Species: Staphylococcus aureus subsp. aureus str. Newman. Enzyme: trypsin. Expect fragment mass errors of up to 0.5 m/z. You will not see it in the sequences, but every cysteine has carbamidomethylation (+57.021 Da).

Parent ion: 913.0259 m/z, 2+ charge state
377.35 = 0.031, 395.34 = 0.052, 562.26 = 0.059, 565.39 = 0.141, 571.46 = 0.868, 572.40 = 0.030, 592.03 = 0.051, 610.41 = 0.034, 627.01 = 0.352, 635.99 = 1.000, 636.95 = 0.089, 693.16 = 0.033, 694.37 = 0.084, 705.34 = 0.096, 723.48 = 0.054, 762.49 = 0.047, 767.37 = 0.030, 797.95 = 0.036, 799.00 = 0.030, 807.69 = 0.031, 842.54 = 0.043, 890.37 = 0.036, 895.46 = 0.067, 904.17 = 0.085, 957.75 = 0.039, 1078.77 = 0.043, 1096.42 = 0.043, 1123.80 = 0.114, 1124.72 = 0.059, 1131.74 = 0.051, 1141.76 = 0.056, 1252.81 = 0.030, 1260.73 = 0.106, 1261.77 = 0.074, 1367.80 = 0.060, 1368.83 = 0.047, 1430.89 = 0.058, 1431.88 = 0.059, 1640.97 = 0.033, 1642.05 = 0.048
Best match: VIQVDEPALR(+10)EGLPLR(+10)
Confidence: 0.90
PTMs: a heavy SILAC label on R10 and a heavy SILAC label on R16
Precursor error: +0.0 ppm
Cleavages seen: 6 of 15
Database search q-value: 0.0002
From protein: 5-methyltetrahydropteroyltriglutamate--homocysteine methyltransferase (metE, A6QE38)
Species: Staphylococcus aureus
Observed mass: 1824.037 Da
Residues the ladder does not order: V1-D5, P7-R10, G12-L13, P14-L15
Peaks accounted for:
395.34 y3
565.39 y5
694.37 y6
1141.76 y10
571.46 y10 2+
635.99 y11 2+
1131.74 b10
1260.73 b11
1430.89 b13
1640.97 b15
377.35 y3-H2O
842.54 y7-H2O
1123.80 y10-H2O
1252.81 y11-H2O
627.01 y11-H2O 2+
1367.80 y12-H2O
904.17 p-H2O 2+
1261.77 b11 M+1
1431.88 b13 M+1